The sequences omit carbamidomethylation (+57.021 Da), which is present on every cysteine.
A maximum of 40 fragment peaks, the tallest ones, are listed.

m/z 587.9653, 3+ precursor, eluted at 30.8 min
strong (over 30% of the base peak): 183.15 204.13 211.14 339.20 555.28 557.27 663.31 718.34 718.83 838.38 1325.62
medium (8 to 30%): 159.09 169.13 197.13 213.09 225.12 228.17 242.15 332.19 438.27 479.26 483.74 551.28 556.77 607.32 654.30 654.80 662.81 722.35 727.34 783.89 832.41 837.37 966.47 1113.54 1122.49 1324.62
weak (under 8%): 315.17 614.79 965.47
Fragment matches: y2 204.13, y3 332.19, y4 479.26, y5 607.32, y6 722.35, y7 837.37, y8 965.47, y9^2+ 556.77, y11 1324.62, y11^2+ 662.81, b2 197.13, b4 438.27, y3-NH3 315.17, y11-NH3^2+ 654.30, y12-NH3^2+ 718.34, a2 169.13, int. PLQ 339.20, int. PLQPD 551.28, y11-NH3^2+ M+1 654.80, y12-NH3^2+ M+1 718.83, y8 M+1 966.47
Possible sequences:
1. VPLQPDFKDDQFQGK - very high, 99%
Theoretical neutral mass: 1760.8733 Da
Matched intensity: 47%
Backbone bonds with an ion: 10 of 14
Source protein: Lipocalin 2 (LCN2, A0A9L0SLH9)
Organism: Equus caballus
Neutral mass: 1760.874 Da

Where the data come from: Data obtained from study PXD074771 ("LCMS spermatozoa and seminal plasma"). The sample was taken from Equus caballus. The sample: material: seminal plasma. Enzymatic digestion was performed using trypsin. Which instrument and fragmentation? Q Exactive HF and HCD.